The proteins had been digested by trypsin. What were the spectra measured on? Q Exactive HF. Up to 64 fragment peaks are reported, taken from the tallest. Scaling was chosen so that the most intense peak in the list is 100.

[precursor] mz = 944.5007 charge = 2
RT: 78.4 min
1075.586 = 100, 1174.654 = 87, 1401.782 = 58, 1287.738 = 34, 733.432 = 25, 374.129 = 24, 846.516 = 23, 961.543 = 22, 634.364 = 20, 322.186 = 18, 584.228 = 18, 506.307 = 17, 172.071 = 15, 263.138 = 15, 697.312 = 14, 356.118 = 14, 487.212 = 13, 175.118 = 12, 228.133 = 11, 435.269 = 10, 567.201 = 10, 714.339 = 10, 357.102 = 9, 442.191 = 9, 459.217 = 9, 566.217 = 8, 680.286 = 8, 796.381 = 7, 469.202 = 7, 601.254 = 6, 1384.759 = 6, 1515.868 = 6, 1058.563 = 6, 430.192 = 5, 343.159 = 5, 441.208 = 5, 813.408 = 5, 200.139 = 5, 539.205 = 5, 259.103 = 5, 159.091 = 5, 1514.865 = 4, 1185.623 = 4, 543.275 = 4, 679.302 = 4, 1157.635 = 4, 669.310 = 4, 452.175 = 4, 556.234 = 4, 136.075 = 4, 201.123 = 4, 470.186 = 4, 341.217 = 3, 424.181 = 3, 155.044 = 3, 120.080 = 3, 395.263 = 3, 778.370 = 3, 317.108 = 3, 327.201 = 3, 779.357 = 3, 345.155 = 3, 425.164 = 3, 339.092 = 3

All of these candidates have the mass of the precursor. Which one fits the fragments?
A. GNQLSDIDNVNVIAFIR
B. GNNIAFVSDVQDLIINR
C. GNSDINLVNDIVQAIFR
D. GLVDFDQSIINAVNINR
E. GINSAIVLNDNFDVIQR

C fits best.

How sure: 99%
Marked peaks:
y9	1075.586
y10	1174.654
y12	1401.782
y11	1287.738
y6	733.432
b4	374.129
y7	846.516
y8	961.543
y5	634.364
y2	322.186
b6-NH3	584.228
y4	506.307
b2	172.071
b7-NH3	697.312
b4-H2O	356.118
b5	487.212
y1	175.118
internal IN	228.133
y3	435.269
b7	714.339
b4-NH3	357.102
a5	459.217
b8-NH3	796.381
b5-H2O	469.202
b6	601.254
y12-NH3	1384.759
y13 13C	1515.868
y9-NH3	1058.563
internal NSDI	430.192
internal DIN	343.159
b8	813.408
internal IN-CO	200.139
b3	259.103
y13	1514.865
y10-NH3	1157.635
b5-NH3	470.186
internal INL	341.217
b2-NH3	155.044
F immonium	120.080
internal NSD	317.108
internal NLV	327.201